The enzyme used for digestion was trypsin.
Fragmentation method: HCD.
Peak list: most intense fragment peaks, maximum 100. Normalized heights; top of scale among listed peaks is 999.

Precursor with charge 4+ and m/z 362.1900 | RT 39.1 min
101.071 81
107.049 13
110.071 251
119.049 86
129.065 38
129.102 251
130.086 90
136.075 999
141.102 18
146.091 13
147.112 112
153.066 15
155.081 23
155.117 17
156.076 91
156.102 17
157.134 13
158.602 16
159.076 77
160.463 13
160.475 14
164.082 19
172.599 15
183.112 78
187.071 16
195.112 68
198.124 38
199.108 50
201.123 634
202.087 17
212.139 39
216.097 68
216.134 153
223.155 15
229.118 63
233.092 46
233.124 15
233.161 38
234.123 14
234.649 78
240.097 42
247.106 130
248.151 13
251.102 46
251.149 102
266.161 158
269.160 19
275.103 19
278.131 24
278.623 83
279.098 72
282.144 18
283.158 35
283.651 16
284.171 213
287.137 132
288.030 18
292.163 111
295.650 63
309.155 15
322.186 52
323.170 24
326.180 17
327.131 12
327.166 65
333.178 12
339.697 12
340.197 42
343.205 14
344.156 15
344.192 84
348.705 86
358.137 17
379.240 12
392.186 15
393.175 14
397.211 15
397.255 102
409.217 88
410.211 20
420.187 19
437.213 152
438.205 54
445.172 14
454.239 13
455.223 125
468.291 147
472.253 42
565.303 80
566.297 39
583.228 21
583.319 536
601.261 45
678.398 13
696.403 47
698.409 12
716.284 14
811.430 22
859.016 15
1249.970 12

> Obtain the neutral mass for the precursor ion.
Neutral mass = 4 × (m/z − 1.00728) = 1444.731 Da.

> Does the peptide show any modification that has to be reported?
Yes; deamidation on N8.

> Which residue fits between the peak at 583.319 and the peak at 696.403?
The gap amounts to 113.084; the matching residue is leucine or isoleucine (L/I) at residue mass 113.084.

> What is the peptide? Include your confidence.
KSQQYDLN(deam)ALHK (high)

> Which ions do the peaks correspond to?
101.071 -> immonium Q | 110.071 -> immonium H | 129.102 -> y1-H2O | 130.086 -> y1-NH3 | 136.075 -> immonium Y | 147.112 -> y1 | 159.076 -> N(deam)A-CO internal | 172.599 -> b3^2 | 187.071 -> N(deam)A internal | 195.112 -> y5^3 | 198.124 -> b2-H2O | 199.108 -> b2-NH3 | 201.123 -> DL-CO internal | 216.097 -> SQ internal | 216.134 -> b2 | 223.155 -> LH-CO internal | 229.118 -> DL internal | 234.649 -> y4^2 | 251.102 -> YD-CO internal | 251.149 -> LH internal | 266.161 -> y2-H2O | 279.098 -> YD internal | 283.651 -> y5-NH3^2 | 284.171 -> y2 | 292.163 -> y5^2 | 309.155 -> b5-H2O^2 | 322.186 -> ALH internal | 326.180 -> b3-H2O | 327.166 -> b3-NH3 | 344.156 -> SQQ internal | 344.192 -> b3 | 348.705 -> y6^2 | 397.211 -> y7-H2O^2 | 397.255 -> y3 | 420.187 -> QQY internal | 437.213 -> N(deam)ALH internal | 454.239 -> b4-H2O | 455.223 -> b4-NH3 | 468.291 -> y4 | 472.253 -> b4 | 566.297 -> y5-NH3 | 583.319 -> y5 | 696.403 -> y6 | 811.430 -> y7

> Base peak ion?
m/z: 136.075 | Ion: immonium Y | Description: the immonium ion of tyrosine

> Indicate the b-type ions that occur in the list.
b2, b3 and b4.

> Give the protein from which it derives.
Semenogelin-2 (SEMG2, Q02383), residues 81 to 92; it is shared, with other genes numbering 1.

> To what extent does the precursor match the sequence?
Against the calculated m/z of 362.1900, the error is -0.1 ppm.